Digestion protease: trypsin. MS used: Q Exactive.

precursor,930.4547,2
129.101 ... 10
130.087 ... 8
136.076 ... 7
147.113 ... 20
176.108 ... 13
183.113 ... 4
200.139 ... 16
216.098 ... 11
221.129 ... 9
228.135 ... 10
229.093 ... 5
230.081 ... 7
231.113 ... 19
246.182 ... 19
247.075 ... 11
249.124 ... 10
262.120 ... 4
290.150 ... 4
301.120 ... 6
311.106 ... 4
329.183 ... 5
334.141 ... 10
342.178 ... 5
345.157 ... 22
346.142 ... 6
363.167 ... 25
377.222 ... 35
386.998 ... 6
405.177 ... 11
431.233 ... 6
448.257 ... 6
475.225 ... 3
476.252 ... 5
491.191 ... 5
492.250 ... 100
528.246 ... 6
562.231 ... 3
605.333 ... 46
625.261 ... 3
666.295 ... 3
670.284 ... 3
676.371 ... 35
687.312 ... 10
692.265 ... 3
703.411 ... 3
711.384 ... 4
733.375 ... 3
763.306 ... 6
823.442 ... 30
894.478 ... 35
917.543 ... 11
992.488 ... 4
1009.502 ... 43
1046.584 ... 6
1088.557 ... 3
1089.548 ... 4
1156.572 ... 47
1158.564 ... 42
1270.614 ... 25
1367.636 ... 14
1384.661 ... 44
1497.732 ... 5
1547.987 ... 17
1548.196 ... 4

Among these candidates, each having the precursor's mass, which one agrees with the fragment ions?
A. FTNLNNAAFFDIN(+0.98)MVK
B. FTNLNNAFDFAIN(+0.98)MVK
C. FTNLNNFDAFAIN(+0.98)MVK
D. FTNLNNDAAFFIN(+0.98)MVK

Choice C, FTNLNNFDAFAIN(+0.98)MVK. Compare the matched b and y ions: 12 for A, 14 for B, 16 for C and 12 for D.

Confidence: 0.99
Fragment matches: 492.250 = y4; 1156.572 = y10; 605.333 = y5; 1384.661 = y12; 1009.502 = y9; 894.478 = y8; 676.371 = y6; 377.222 = y3; 823.442 = y7; 363.167 = b3; 1270.614 = y11; 345.157 = b3-H2O; 147.113 = y1; 246.182 = y2; 231.113 = b2-H2O; 200.139 = internal NL-CO; 1367.636 = y12-NH3; 216.098 = internal TN; 247.075 = internal N(+0.98)M; 405.177 = internal DAFA; 129.101 = y1-H2O; 334.141 = internal FDA; 687.312 = b6-NH3; 228.135 = internal NL; 249.124 = b2; 221.129 = a2; 130.087 = y1-NH3; 448.257 = a4; 346.142 = b3-NH3; 476.252 = b4; 1497.732 = y13; 491.191 = internal NNFD; 229.093 = internal NN; 329.183 = internal TNL; 342.178 = internal NLN; 262.120 = internal NF; 290.150 = internal AFA; 475.225 = y4-NH3